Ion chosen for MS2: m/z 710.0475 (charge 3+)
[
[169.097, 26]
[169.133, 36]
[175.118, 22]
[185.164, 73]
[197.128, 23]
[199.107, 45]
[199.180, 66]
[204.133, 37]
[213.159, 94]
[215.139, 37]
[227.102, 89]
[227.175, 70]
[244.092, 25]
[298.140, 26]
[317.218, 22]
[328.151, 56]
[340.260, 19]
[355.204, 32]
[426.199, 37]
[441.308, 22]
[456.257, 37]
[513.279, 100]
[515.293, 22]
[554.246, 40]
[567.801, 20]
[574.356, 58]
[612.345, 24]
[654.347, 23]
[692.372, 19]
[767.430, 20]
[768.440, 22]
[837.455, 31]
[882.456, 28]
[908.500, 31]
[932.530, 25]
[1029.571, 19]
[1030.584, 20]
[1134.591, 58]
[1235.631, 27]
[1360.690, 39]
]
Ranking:
1) LIITPETPEPEAQPVGPPSR, probability 0.99
PTMs: none | Calculated mass: 2127.1212 Da | Precursor error: -0.2 ppm | Explained intensity: 66% | Backbone bonds with an ion: 12 of 19 | Protein match: Inositol-trisphosphate 3-kinase C (ITPKC, Q96DU7) | Position in protein: 330-349 | Precursor neutral mass: 2127.121 Da
Peak labels: 169.133 internal PV-CO | 175.118 y1 | 197.128 internal PV | 199.107 internal TP | 199.180 a2 | 215.139 internal IT | 227.102 internal PE | 227.175 b2 | 298.140 internal PEA | 328.151 internal TPE | 340.260 b3 | 355.204 y7++ | 426.199 internal PEAQ | 441.308 b4 | 456.257 y4 | 513.279 y5 | 554.246 internal PETPE | 567.801 y11++ | 612.345 y6 | 692.372 y7-NH3 | 768.440 b7 | 837.455 y8 | 908.500 y9 | 1134.591 y11 | 1360.690 y13

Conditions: The sample originates from Homo sapiens. Conditions of this sample: strain: OSU-CLL; material: cells; treatment: alkyne-tagged analog 19; time: 2 h; extract: click-chemistry biotin azide streptavidin pull-down, tryptic digest. The protease used was trypsin. Data were collected with HCD fragmentation on Orbitrap Fusion Lumos.